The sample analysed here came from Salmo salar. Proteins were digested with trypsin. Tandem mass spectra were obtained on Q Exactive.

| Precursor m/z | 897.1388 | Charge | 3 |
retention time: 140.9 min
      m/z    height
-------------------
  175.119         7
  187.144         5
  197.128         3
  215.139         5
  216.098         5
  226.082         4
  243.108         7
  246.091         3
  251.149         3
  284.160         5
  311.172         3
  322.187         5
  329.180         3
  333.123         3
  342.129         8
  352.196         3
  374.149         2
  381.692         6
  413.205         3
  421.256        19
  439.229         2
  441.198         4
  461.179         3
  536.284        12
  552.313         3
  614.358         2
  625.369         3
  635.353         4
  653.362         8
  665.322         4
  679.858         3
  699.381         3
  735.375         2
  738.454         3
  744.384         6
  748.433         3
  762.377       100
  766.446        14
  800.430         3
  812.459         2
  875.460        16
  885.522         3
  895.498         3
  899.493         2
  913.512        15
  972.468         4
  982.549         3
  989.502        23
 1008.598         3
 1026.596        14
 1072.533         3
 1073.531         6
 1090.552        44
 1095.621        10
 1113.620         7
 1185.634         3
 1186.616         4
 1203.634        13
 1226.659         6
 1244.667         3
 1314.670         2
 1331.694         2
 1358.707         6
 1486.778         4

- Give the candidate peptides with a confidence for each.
  LTSLTHLFLSMNQLTNLPEDVFR [0.98]

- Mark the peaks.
  y(6) 762.38, y(9) 1090.55, y(8) 989.50, y(3) 421.26, y(7) 875.46, b(8) 913.51, b(9) 1026.60, b(7) 766.45, y(10) 1203.63, y(4) 536.28, b(10)-H2O 1095.62, b(6) 653.36, PED internal 342.13, NQ internal 243.11, y(1) 175.12, b(10) 1113.62, y(9)-NH3 1073.53, y(6)++ 381.69, b(11)-H2O 1226.66, b(12) 1358.71, y(2) 322.19, TN internal 216.10, b(3)-H2O 284.16, b(2) 215.14, a(2) 187.14, y(8)-NH3 972.47, PEDV internal 441.20, b(6)-H2O 635.35, y(5) 665.32, b(13) 1486.78, y(10)-NH3 1186.62, SMN internal 333.12, b(11) 1244.67, b(14)++ 800.43, b(7)-H2O 748.43, a(6) 625.37, SMNQ internal 461.18, MN internal 246.09, LTN internal 329.18, HL internal 251.15, LTN-H2O internal 311.17, y(9)-H2O 1072.53, y(10)-H2O 1185.63, b(8)-H2O 895.50, a(8) 885.52, b(12)++ 679.86, LTH internal 352.20, b(2)-H2O 197.13, a(7) 738.45, SLTH internal 439.23, y(11)-NH3 1314.67, MNQ internal 374.15, y(11) 1331.69, b(13)-NH3++ 735.38